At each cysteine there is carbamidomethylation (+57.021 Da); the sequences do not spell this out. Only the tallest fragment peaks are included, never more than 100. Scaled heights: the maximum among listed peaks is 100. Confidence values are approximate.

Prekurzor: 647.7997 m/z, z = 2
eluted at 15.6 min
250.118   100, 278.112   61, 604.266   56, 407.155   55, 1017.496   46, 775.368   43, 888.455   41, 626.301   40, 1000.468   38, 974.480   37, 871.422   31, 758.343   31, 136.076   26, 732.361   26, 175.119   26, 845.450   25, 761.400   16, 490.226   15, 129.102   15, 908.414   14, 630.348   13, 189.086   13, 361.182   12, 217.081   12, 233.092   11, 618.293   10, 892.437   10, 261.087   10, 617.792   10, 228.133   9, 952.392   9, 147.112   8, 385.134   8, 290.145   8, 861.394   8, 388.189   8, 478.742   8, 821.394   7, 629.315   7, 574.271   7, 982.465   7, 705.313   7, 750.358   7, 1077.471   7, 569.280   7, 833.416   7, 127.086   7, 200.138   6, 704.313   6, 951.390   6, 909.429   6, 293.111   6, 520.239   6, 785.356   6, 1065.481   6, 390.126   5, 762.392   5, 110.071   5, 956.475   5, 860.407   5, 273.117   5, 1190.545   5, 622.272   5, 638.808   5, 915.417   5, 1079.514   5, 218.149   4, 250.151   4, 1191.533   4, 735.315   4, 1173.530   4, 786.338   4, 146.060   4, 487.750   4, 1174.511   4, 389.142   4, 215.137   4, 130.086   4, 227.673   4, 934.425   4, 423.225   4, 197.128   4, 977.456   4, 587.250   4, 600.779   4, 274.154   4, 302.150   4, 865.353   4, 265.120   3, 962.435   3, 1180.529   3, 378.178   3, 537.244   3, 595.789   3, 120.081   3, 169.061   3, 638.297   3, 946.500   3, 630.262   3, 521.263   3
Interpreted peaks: y1 +R at 175.119, y2 +D at 290.145, y3 +A at 361.182, y4 +E at 490.226, y5 +N at 604.266, y6 +K(+43.01) at 775.368, y6^2 at 388.189, y7 +I at 888.455, y8 +E at 1017.496, b2 +NY at 278.112, b3 +E at 407.155, b4 +I at 520.239, b7 +K(+43.01)NE at 934.425, y2-NH3 at 273.117, y6-NH3 at 758.343, y7-NH3 at 871.422, y8-NH3 at 1000.468, b2-NH3 at 261.087, b3-H2O at 389.142, b3-NH3 at 390.126, a2 at 250.118, int YE-CO at 265.120, int YE at 293.111, Y immonium at 136.076
Leading candidate: NYEIK(+43.01)NEADR
Match probability: 0.90
PTMs: carbamylation on K5
Mass error: -7.8 ppm
Share of listed intensity explained: 53%
Backbone bonds with an ion: 8 of 9
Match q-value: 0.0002
Order not shown by the fragments: N1-Y2

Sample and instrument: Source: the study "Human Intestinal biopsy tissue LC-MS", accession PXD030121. The sample derives from Homo sapiens. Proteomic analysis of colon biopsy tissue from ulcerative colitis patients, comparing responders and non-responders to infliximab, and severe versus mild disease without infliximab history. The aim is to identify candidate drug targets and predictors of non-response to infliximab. Experimental condition: material: colon biopsy tissue; clinical group: severe ulcerative colitis; treatment: none (no infliximab history). The digesting enzyme was trypsin. MS/MS on Orbitrap Exploris 480, fragmentation by HCD.